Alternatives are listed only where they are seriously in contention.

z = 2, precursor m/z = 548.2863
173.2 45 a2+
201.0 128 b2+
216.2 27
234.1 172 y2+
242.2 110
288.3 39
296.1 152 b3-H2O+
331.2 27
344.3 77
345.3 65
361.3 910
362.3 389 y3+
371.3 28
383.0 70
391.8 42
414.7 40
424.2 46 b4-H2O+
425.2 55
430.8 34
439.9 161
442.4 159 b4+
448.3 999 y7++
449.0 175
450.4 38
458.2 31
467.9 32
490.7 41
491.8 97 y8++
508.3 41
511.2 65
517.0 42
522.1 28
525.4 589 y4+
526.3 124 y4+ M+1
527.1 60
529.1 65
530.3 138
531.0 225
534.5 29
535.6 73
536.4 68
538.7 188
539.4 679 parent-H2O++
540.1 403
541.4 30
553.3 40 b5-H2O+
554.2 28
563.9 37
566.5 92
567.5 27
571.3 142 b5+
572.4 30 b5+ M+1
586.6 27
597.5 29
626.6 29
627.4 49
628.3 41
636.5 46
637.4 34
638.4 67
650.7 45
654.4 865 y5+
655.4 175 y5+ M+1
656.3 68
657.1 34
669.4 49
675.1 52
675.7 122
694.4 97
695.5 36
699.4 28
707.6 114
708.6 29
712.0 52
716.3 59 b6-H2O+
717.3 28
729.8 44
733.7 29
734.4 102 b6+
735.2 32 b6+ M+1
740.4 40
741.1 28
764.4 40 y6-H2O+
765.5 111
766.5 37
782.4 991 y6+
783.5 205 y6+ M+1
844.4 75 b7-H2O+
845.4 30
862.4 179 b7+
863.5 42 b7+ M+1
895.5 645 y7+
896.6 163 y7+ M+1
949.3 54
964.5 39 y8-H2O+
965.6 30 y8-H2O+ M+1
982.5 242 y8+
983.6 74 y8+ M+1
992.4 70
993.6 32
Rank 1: LSLQEYQSK
Confidence: 99%
Elemental formula: C48H78N12O17
Precursor error: -2.5 ppm
Explained intensity: 60%
Measured neutral mass: 1094.558 Da
Specificity: one end was not made by the enzyme
Residues whose order the peaks leave open: S8-K9

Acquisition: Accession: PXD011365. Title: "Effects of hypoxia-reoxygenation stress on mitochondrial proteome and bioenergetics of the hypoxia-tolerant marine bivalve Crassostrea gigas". The analysed material came from Magallana gigas. The sample: material: gill mitochondria. The peptides come from proteins digested with trypsin. Peptides were fragmented with CID. Low-resolution MS/MS; allow 0.5 m/z on fragment masses.